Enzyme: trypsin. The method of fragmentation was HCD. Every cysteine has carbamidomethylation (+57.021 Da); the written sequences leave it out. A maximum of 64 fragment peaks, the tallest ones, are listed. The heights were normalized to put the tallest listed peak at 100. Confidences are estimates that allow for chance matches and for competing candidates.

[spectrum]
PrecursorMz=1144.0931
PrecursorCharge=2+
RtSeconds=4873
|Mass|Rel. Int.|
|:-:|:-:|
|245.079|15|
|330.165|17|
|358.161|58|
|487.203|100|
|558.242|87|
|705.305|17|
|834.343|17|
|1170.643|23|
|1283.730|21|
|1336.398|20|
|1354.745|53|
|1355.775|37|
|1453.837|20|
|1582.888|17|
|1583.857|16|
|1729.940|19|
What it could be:
1. (fo)-SELEAFEVALENVRPTVEVK | uncertain, 40%
Fragment matches: 245.08: b2, 330.17: a3, 358.16: b3, 487.20: b4, 558.24: b5, 705.31: b6, 834.34: b7, 1170.64: y10, 1283.73: y11, 1354.75: y12, 1453.84: y13, 1582.89: y14, 1729.94: y15